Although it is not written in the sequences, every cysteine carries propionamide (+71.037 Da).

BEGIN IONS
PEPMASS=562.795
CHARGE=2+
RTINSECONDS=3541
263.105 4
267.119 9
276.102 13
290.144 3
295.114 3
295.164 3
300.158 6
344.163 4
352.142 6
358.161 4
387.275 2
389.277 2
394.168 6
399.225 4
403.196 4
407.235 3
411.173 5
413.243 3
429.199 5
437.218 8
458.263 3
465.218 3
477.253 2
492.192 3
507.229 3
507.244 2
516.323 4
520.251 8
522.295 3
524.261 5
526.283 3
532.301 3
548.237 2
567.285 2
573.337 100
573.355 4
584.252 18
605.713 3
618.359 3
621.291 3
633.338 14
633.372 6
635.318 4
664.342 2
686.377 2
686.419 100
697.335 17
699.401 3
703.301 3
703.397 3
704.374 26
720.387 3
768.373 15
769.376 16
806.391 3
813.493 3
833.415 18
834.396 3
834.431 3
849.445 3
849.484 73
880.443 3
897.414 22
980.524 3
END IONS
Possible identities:
- SGMYLGELVR - weak
- SGMYLGEIVR - weak
Neutral mass: 1123.575 Da
Fragment assignments (first sequence): 276.102: b3 | 300.158: internal-LGE | 387.275: y3 | 399.225: internal-GELV | 413.243: internal-LGEL | 465.218: internal-GMYL | 573.337: y5 | 686.419: y6 | 849.484: y7 | 980.524: y8

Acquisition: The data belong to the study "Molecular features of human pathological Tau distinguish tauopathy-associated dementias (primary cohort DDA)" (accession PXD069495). Sample species: Homo sapiens. Sample details: material: cerebral cortex; clinical group: Alzheimer disease; extract: sarkosyl-insoluble fraction. The digest was prepared with trypsin. Which instrument? timsTOF Pro.